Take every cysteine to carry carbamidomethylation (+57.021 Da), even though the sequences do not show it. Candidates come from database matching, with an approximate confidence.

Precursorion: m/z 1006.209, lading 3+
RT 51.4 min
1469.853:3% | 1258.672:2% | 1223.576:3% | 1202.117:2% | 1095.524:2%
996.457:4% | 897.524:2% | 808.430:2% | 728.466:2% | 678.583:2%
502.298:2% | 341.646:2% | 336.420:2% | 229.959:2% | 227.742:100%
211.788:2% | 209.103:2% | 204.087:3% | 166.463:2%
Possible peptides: {"AHVTLGCAADVQPVQTGLDLLEILQQVK": "90%"}
Matched intensity: 14% | Backbone bonds with an ion: 7 of 27 | Neutral mass: 3015.605 Da | Order not shown by the fragments: A1-H2, V3-D10, P13-Q15, T16-E22, Q25-K28
Explained peaks: 996.457 is b10+, 1469.853 is y13+, 1223.576 is b12+, 897.524 is y16++, 728.466 is y6+, 502.298 is y4+, 209.103 is b2+, 1095.524 is b11+

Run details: For digestion, trypsin was used. Ions fragmented via HCD.